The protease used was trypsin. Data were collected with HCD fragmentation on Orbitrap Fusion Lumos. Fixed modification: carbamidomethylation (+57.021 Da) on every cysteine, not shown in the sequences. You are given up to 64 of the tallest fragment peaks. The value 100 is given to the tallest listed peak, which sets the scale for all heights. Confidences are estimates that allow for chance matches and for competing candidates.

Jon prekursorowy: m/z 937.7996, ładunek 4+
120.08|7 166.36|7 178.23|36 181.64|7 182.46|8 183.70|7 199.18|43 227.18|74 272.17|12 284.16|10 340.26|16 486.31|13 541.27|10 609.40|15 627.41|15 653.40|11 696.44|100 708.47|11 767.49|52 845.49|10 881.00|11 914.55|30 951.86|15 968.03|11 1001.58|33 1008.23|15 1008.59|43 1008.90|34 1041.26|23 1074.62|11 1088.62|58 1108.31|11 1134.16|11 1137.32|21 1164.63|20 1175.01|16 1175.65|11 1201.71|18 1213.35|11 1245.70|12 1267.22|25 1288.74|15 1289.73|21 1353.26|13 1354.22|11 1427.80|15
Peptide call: LLLSTVVGLFTAPGLHLKQPFVQSLSSFAPITLPR [high, 90%]
Molecular formula: C178H287N43O45 | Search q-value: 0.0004 | Residues the ladder does not order: S4-V6, G8-F10, T11-A12, P13-Q23, P30-I31, T32-L33, P34-R35
Fragment matches: 120.08 = F immonium | 199.18 = a2 | 227.18 = b2 | 272.17 = y2 | 340.26 = b3 | 486.31 = y4 | 609.40 = b6-H2O | 627.41 = b6 | 696.44 = y6 | 708.47 = b7-H2O | 767.49 = y7 | 914.55 = y8 | 1001.58 = y9 | 1008.23 = y28^3 | 1041.26 = y29^3 | 1088.62 = y10 | 1201.71 = y11 | 1267.22 = y23^2 | 1288.74 = y12 | 1353.26 = y25^2